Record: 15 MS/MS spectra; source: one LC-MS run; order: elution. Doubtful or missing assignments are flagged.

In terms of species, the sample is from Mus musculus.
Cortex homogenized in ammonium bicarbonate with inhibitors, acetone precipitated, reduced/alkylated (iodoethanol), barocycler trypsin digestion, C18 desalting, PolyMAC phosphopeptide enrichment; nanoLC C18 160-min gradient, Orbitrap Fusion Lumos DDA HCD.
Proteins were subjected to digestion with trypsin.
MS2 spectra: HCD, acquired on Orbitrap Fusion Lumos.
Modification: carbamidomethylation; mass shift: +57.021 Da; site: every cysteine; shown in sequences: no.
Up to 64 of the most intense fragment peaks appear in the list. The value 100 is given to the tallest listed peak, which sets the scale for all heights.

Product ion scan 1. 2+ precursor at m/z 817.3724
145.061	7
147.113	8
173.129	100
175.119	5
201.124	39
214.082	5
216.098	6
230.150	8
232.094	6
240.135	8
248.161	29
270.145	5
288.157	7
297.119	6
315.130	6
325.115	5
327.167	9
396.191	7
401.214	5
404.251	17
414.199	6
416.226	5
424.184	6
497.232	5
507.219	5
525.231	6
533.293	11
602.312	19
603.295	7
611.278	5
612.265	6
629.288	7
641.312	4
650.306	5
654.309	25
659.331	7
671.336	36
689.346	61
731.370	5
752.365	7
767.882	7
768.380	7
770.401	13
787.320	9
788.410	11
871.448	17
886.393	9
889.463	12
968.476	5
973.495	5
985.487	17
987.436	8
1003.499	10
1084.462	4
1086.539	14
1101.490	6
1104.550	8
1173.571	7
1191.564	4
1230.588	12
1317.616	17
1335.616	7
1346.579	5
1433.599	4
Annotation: y1 147.113, y2 248.161, y4 404.251, y5 533.293, y7 787.320, y8 886.393, y9 987.436, y10 1101.490, y13 1346.579, y14 1433.599, b2 201.124, b3 288.157, y2-H2O 230.150, y6-H3PO4 602.312, y7-H3PO4 689.346, y8-H3PO4 788.410, y9-H3PO4 889.463, y10-H3PO4 1003.499, y10-NH3 1084.462, y11-H3PO4 1104.550, y12-H3PO4 1191.564, y14-H3PO4 1335.616, b3-H2O 270.145, b4-H2O 327.167, b5-H2O 414.199, b7-H2O 629.288, a2 173.129, prec-H3PO4^2 768.380, internal-SG 145.061, internal-SGS-H2O 214.082, internal-TN 216.098, internal-SGS 232.094
Assignment: SLSGSTNTVSS(ph)EGVTK
Assignment confidence: 0.90
Lower-ranked matches: SLSGSTNTVS(ph)SEGVTK (0.10)
These differ only in where the modification sits.
Intensity explained: 61%
Bonds covered: 10 of 15
Organism: Mus musculus
Order not fixed by the main ion series: S1-L2, G4-T6, S10-S11, G13-V14

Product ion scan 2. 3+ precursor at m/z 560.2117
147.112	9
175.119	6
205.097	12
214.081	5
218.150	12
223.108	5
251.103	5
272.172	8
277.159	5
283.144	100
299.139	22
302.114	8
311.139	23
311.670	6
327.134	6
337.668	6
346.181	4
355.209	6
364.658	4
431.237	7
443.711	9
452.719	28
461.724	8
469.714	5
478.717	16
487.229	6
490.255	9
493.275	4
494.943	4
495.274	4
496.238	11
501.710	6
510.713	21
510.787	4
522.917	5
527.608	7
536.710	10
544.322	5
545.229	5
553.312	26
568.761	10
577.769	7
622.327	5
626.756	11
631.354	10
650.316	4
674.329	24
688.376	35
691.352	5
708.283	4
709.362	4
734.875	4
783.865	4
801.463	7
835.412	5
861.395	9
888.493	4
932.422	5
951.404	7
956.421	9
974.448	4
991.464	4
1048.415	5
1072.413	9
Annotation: y1 147.112, y2 218.150, y3 355.209, y5 553.312, y5^2 277.159, y9 951.404, b2 311.139, y6-H3PO4 622.327, y6-H3PO4^2 311.670, y7-H3PO4 709.362, y10-H3PO4^2 510.713, a2 283.144
Assignment: FYYSS(ph)GSSS(ph)PTHAK
Assignment confidence: 0.60
Lower-ranked matches: FYYSSGS(ph)SS(ph)PTHAK (0.25)
These differ only in where the modification sits.
Organism: Mus musculus

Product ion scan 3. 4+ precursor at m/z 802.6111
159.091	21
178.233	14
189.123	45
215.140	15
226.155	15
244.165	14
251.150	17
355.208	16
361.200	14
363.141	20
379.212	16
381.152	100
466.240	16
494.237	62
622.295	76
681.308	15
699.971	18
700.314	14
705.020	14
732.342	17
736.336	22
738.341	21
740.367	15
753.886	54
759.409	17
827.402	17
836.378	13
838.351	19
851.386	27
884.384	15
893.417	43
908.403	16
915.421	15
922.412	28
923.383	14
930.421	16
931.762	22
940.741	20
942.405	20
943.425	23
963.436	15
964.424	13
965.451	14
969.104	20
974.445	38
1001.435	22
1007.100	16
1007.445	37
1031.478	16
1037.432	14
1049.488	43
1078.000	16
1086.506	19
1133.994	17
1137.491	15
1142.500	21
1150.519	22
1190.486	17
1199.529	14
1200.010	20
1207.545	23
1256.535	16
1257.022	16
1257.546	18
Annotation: y2 189.123, y21^2 1137.491, y28^3 1031.478, b3 381.152, b4 494.237, b5 622.295, b9 1049.488, b16^2 942.405, b18^3 699.971, b20^2 1142.500, b21^2 1199.529, b22^2 1256.535, b27^3 1007.100, y12-H2O 1207.545, y18-H3PO4^2 884.384, b3-H2O 363.141, b16-H3PO4^2 893.417, b20-NH3^2 1133.994, b21-H3PO4^2 1150.519, b21-H2O^2 1190.486, a4 466.240, internal-HL 251.150, internal-QHL 379.212
Assignment: DQHLQPSKDHRTS(ph)ASDVDADNNHLGAEVA
Assignment confidence: 0.30
Lower-ranked matches: DQHLQPS(ph)KDHRTSASDVDADNNHLGAEVA (0.25); DQHLQPSKDHRT(ph)SASDVDADNNHLGAEVA (0.15); DQHLQPSKDHRTSAS(ph)DVDADNNHLGAEVA (0.15)
These differ only in where the modification sits.
Organism: Mus musculus

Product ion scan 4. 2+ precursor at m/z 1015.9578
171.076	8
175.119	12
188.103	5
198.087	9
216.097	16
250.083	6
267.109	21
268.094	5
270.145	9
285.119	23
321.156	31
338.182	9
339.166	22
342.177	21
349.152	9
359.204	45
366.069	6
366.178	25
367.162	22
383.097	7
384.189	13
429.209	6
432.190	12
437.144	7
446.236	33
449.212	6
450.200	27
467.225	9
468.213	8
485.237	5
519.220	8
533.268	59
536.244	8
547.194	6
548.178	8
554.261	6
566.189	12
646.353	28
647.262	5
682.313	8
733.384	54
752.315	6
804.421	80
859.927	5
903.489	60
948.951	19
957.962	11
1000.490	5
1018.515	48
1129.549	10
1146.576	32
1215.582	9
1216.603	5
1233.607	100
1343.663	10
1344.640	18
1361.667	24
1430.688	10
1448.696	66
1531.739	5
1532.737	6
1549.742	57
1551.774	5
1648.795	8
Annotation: y1 175.119, y3 359.204, y4 446.236, y5 533.268, y6 646.353, y7 733.384, y8 804.421, y9 903.489, y10 1018.515, y11 1146.576, y12 1233.607, y13 1361.667, y14 1448.696, y15 1549.742, b2 216.097, b3 383.097, y3-NH3 342.177, y4-NH3 429.209, y11-NH3 1129.549, y13-H2O 1343.663, y13-NH3 1344.640, y14-H2O 1430.688, y15-H2O 1531.739, b2-H2O 198.087, b3-H3PO4 285.119, b3-NH3 366.069, b4-H3PO4 384.189, b5-H3PO4 485.237, b5-NH3 566.189, a2 188.103, y15-H2O iso1 1532.737
Assignment: QSS(ph)VTSQSQDVASLSSPSR
Assignment confidence: 0.85
Lower-ranked matches: QS(ph)SVTSQSQDVASLSSPSR (0.15)
These differ only in where the modification sits.
Intensity explained: 71%
Bonds covered: 16 of 18
Organism: Mus musculus
Order not fixed by the main ion series: Q1-S2, P17-S18

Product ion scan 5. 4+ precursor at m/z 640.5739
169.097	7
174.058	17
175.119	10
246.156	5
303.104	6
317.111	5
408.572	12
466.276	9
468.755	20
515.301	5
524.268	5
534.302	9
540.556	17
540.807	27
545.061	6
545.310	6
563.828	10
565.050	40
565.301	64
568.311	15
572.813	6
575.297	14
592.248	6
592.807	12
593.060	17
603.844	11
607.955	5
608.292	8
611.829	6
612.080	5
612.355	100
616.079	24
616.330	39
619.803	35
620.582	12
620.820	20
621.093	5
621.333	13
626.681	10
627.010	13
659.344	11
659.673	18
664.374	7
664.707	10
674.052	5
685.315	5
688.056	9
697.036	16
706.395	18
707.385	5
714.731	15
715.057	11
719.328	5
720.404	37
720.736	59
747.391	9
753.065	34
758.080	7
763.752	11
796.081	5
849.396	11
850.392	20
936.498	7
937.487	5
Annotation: y1 175.119, y4 466.276, y10^2 515.301, y11^2 563.828, y12^2 612.355, y12^3 408.572, y15^3 568.311, y18^3 659.344, y19^3 697.036, y21^3 753.065, y21^4 565.050, y22^3 796.081, b1 174.058, b2 303.104, y12-NH3^2 603.844, b11-H3PO4^2 619.803, prec-H3PO4^4 616.079, y21^4 iso1 565.301, prec-H3PO4^4 iso1 616.330, y18^3 iso1 659.673
Assignment: (ac)-MEPALGSERRS(ph)PPGPGVPRPPPR
Assignment confidence: 0.85
Lower-ranked matches: (ac)-MEPALGS(ph)ERRSPPGPGVPRPPPR (0.05)
These differ only in where the modification sits.
Intensity explained: 48%
Bonds covered: 10 of 22
Organism: Mus musculus
Order not fixed by the main ion series: P3-A4, G6-E8, R9-S11, G14-R19

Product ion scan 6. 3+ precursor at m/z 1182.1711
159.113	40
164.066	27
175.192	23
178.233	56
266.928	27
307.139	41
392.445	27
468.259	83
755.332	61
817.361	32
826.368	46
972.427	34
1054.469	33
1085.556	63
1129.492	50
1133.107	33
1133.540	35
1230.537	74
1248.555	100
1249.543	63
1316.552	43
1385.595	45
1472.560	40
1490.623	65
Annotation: y4 468.259, y12 1316.552, y14 1490.623, b8 755.332, b9 826.368, b13 1248.555, y13-H2O 1385.595, y19-H3PO4^2 972.427, b12-H2O 1129.492, b13-H2O 1230.537
Assignment: GEGSSSLHASSFTPGTS(ph)PTSVSSLDEDSDSSPSHK
Assignment confidence: 0.25
Lower-ranked matches: GEGSSSLHASSFTPGTSPTSVSSLDEDSDSS(ph)PSHK (0.15); GEGSSSLHASSFTPGTSPTS(ph)VSSLDEDSDSSPSHK (0.05); GEGSSSLHASSFTPGTSPT(ph)SVSSLDEDSDSSPSHK (0.05)
These differ only in where the modification sits.

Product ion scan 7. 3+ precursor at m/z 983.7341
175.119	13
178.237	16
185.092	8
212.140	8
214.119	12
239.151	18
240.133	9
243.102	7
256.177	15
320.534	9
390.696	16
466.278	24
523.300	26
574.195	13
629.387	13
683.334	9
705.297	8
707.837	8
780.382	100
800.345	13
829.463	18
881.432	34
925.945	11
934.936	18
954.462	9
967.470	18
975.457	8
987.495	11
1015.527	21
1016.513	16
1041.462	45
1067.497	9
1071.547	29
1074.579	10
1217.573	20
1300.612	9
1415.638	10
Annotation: y1 175.119, y4 466.278, y5 523.300, y6 683.334, y7 780.382, y7^2 390.696, y8 881.432, y9 1041.462, b2 256.177, b5 629.387, b7 829.463, b9 1015.527, b11 1217.573, b2-NH3 239.151, b12-H3PO4 1300.612, b13-H3PO4 1415.638
Assignment: VRPYIAEGESDT(ph)DS(ph)DLCTPCGPPPR
Assignment confidence: 0.65
Lower-ranked matches: VRPYIAEGES(ph)DTDS(ph)DLCTPCGPPPR (0.30)
These differ only in where the modification sits.

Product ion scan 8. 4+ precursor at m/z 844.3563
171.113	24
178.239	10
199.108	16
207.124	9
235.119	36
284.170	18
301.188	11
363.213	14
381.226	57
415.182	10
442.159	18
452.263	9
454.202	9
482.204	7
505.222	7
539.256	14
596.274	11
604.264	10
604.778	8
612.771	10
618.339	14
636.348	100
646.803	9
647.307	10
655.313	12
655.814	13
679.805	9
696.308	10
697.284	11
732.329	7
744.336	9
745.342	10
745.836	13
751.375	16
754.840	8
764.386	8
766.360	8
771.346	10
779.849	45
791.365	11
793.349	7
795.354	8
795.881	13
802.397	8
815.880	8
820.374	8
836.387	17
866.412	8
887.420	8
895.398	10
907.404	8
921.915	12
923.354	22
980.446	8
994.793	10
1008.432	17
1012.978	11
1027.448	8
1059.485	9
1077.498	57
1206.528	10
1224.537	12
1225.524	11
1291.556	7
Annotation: y2 284.170, y3 381.226, y4 452.263, y6 636.348, y7 751.375, y8 866.412, y9 980.446, y10 1077.498, y10^2 539.256, y13^2 679.805, y14^2 744.336, y15^2 779.849, y16^2 836.387, b2 199.108, b4 415.182, b9 1008.432, y3-H2O 363.213, y6-H2O 618.339, y9-NH3^2 482.204, y10-H2O 1059.485, y15-NH3^2 771.346, b6-H2O 647.307, b11-H3PO4 1224.537, b11-H3PO4^2 612.771, b16-H3PO4^2 895.398, a2 171.113, internal-HP-CO 207.124, internal-HP 235.119, internal-PNDD 442.159
Assignment: TPSELHNDNFS(ph)LS(ph)TIAEGSHPNDDPSAPHK
Assignment confidence: 0.75
Lower-ranked matches: TPSELHNDNFS(ph)LST(ph)IAEGSHPNDDPSAPHK (0.15)
These differ only in where the modification sits.
Organism: Mus musculus

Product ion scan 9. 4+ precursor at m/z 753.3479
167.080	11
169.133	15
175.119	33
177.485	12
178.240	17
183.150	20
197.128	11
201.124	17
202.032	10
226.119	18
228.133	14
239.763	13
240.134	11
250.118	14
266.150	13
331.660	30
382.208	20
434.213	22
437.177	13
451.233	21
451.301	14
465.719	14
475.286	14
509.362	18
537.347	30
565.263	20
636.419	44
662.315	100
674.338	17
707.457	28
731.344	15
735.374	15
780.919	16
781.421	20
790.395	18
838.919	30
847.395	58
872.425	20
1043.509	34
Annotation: y1 175.119, y4 434.213, y5 565.263, y6 662.315, y6^2 331.660, y8 847.395, y10 1043.509, b5 537.347, b6 636.419, b7 707.457, b9^2 475.286, internal-PV-CO 169.133, internal-PV 197.128, internal-QP 226.119, internal-PVGQ 382.208
Assignment: GRIPIVAQNSEEES(ph)PLS(ph)PVGQPMGMAR
Assignment confidence: 0.55
Lower-ranked matches: GRIPIVAQNS(ph)EEES(ph)PLSPVGQPMGMAR (0.20); GRIPIVAQNS(ph)EEESPLS(ph)PVGQPMGMAR (0.15)
These differ only in where the modification sits.
Organism: Mus musculus

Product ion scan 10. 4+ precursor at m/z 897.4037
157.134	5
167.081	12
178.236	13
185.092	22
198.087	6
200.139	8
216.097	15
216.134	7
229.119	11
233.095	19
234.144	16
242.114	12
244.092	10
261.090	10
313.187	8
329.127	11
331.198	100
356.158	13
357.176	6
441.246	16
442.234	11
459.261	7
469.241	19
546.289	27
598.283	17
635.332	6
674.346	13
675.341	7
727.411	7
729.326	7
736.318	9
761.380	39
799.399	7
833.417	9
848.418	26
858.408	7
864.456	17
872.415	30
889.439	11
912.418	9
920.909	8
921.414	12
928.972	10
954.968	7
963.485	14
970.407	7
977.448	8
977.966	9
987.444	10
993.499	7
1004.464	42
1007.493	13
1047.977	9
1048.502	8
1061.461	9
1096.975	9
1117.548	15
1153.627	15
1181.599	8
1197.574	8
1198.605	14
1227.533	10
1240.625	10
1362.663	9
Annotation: y2 234.144, y3 331.198, y4 459.261, y5 546.289, y6 674.346, y7 761.380, y8 889.439, y9 1004.464, y10 1117.548, b2 261.090, b7 729.326, y2-H2O 216.134, y3-H2O 313.187, y4-H2O 441.246, y4-NH3 442.234, y8-NH3 872.415, y9-NH3 987.444, a2 233.095, internal-PS-H2O 167.081, internal-PS 185.092, internal-QS-H2O 198.087, internal-QS 216.097, internal-EV 229.119, internal-PGS 242.114, internal-DQ 244.092, internal-PGSN 356.158, internal-NIE 357.176, internal-PGSNI 469.241, internal-PGSNIE 598.283
Assignment: EMPGSNIES(ph)S(ph)PEVEERPAVLSALDQSQSQPSK
Assignment confidence: 0.50
Lower-ranked matches: EMPGSNIESS(ph)PEVEERPAVLS(ph)ALDQSQSQPSK (0.15); EMPGS(ph)NIESS(ph)PEVEERPAVLSALDQSQSQPSK (0.10)
These differ only in where the modification sits.

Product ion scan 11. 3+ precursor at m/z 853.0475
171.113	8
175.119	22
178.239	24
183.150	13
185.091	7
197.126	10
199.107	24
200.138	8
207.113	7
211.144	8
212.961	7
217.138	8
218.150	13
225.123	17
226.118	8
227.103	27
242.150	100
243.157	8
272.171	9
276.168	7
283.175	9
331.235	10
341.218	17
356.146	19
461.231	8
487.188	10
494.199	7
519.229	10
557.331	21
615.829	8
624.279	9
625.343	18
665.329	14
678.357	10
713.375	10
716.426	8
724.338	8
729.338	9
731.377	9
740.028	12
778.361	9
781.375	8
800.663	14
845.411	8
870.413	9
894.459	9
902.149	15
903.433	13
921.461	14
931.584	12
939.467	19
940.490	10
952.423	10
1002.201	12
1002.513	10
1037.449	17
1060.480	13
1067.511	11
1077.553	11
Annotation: y2 218.150, y3 331.235, y5 557.331, y6 724.338, y9 1037.449, y9^2 519.229, b2 242.150, b3 341.218, b8 894.459, y2-H2O 200.138, y7-H3PO4 713.375, b2-NH3 225.123, internal-PEE 356.146, internal-PEEM 487.188
Assignment: LQVPTPEEMSNLT(ph)PESS(ph)PELAK
Assignment confidence: 0.60
Lower-ranked matches: LQVPTPEEMS(ph)NLTPESS(ph)PELAK (0.20); LQVPTPEEMSNLT(ph)PES(ph)SPELAK (0.05)
These differ only in where the modification sits.
Organism: Mus musculus

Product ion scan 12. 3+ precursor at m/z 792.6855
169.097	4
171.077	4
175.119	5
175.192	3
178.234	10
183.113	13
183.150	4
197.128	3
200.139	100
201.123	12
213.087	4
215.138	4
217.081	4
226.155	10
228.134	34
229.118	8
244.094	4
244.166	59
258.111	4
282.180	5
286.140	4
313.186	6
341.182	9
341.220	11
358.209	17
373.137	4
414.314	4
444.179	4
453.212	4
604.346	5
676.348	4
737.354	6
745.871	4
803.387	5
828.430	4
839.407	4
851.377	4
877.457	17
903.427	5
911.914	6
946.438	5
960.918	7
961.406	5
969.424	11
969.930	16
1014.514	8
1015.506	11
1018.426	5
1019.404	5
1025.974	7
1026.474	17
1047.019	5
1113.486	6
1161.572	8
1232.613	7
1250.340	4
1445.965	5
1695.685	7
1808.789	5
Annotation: y2 244.166, y3 358.209, y5 604.346, y17^2 1018.426, b2 228.134, b3 341.220, y2-H2O 226.155, y3-NH3 341.182, y8-H3PO4 877.457, y9-H3PO4 1014.514, y11-H3PO4 1232.613, y16-H3PO4^2 911.914, y17-H3PO4^2 969.424, y18-H3PO4^2 1025.974, a2 200.139, internal-ID-CO 201.123, internal-ID 229.118, internal-DQ 244.094, internal-QE 258.111, internal-DQE 373.137, y17-H3PO4^2 iso1 969.930
Assignment: NLIDSMDQEAFHGFS(ph)FVNPK
Assignment confidence: 0.99
Intensity explained: 62%
Bonds covered: 5 of 19
Organism: Mus musculus
Order not fixed by the main ion series: N1-L2, D4-S15, F16-V17, P19-K20

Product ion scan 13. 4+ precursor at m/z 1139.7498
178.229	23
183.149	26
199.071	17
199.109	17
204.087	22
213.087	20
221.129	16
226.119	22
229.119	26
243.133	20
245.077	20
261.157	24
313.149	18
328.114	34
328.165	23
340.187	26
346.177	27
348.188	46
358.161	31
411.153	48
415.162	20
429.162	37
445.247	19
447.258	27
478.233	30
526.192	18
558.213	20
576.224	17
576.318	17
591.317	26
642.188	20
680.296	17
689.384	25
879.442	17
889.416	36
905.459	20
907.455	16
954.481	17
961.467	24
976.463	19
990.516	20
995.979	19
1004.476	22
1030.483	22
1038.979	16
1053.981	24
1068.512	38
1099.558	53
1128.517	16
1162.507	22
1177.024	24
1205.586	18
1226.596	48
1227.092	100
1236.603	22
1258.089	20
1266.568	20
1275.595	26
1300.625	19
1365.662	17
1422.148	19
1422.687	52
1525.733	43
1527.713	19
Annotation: y2 261.157, y3 348.188, y4 447.258, y6 689.384, y8 905.459, y9 1068.512, y22^2 1275.595, y26^2 1527.713, y18-H3PO4^2 1004.476, y22-H3PO4^2 1226.596, y22-H2O^2 1266.568, y25-H3PO4^2 1422.148, b2-H2O 199.071, b3-H2O 328.114, b4-H2O 429.162, b5-H2O 576.224, b11-H3PO4 1162.507, internal-FPT-H2O 328.165, internal-PIE 340.187, internal-FPT 346.177, internal-IDE 358.161, internal-PTFV 445.247, y22-H3PO4^2 iso1 1227.092
Assignment: ESETFSDSS(ph)PIEIIDEFPTFVSAKDDS(ph)PKEYTDLEVSNK
Assignment confidence: 0.45
Lower-ranked matches: ES(ph)ETFSDSSPIEIIDEFPTFVSAKDDS(ph)PKEYTDLEVSNK (0.10); ESETFSDS(ph)SPIEIIDEFPTFVSAKDDS(ph)PKEYTDLEVSNK (0.10); ESETFSDSS(ph)PIEIIDEFPTFVS(ph)AKDDSPKEYTDLEVSNK (0.10)
These differ only in where the modification sits.

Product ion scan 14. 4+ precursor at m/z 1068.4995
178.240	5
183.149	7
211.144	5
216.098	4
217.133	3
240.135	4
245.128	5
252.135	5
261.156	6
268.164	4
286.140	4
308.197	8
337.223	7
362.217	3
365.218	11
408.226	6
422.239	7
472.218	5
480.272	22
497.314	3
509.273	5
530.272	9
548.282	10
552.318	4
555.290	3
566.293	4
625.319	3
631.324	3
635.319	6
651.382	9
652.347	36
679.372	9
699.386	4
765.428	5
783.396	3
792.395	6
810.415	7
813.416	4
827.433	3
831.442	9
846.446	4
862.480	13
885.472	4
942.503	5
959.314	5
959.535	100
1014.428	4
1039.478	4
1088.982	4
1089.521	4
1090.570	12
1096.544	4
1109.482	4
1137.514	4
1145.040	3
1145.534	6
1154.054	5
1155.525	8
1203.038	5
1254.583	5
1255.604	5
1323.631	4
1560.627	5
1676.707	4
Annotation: y2 261.156, y3 408.226, y4 555.290, y5 652.347, y6 765.428, y7 862.480, y8 959.535, y8^2 480.272, y9 1090.570, y20^2 1096.544, b2 216.098, b4 472.218, b10 1155.525, b11 1254.583, y5-NH3 635.319, y8-NH3 942.503, y16-H3PO4^2 827.433, b10-H2O 1137.514, b12-H2O 1323.631, b22-H2O^2 1203.038, internal-IP-CO 183.149, internal-IP 211.144, internal-PF-CO 217.133, internal-PF 245.128, internal-PGP 252.135, internal-IPG 268.164, internal-PPL 308.197, internal-IPGP 365.218, internal-PGPLG 422.239, internal-PPLPF 552.318, internal-PPLPFF 699.386
Assignment: SQQQKPEEEAVSSSQS(ph)PTATEIPGPLGS(ph)GLMPPLPFFNK
Assignment confidence: 0.25
Lower-ranked matches: SQQQKPEEEAVSSSQS(ph)PTAT(ph)EIPGPLGSGLMPPLPFFNK (0.10); SQQQKPEEEAVS(ph)SSQS(ph)PTATEIPGPLGSGLMPPLPFFNK (0.05); SQQQKPEEEAVS(ph)SSQSPTATEIPGPLGS(ph)GLMPPLPFFNK (0.05)
These differ only in where the modification sits.

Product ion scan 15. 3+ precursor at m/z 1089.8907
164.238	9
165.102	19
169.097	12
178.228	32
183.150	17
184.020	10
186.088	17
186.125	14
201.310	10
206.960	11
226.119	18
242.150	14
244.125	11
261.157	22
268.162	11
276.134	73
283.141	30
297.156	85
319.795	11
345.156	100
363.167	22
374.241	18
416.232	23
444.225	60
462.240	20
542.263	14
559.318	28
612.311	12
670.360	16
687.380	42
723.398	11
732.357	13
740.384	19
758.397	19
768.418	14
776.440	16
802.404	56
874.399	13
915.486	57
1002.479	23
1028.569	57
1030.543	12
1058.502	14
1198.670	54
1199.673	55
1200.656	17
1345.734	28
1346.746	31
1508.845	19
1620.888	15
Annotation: y2 261.157, y3 374.241, y5 559.318, y6 687.380, y7 802.404, y8 915.486, y9 1028.569, y11 1198.670, y12 1345.734, b2 276.134, b3 363.167, b4 462.240, b7 758.397, y2-NH3 244.125, y6-NH3 670.360, b3-H2O 345.156, b4-H2O 444.225, b5-NH3 542.263, b6-H2O 612.311, b7-H2O 740.384, internal-PA 169.097, internal-GQ 186.088, internal-QP 226.119, internal-LQ 242.150, internal-QPG 283.141, internal-PAQ 297.156, y11 iso1 1199.673, y12 iso1 1346.746
Assignment: FQSVPAQPGQTS(ph)PLLQYFGILLDQGQLNK
Assignment confidence: 0.70
Lower-ranked matches: FQSVPAQPGQT(ph)SPLLQYFGILLDQGQLNK (0.10); FQSVPAQPGQTSPLLQY(ph)FGILLDQGQLNK (0.05)
These differ only in where the modification sits.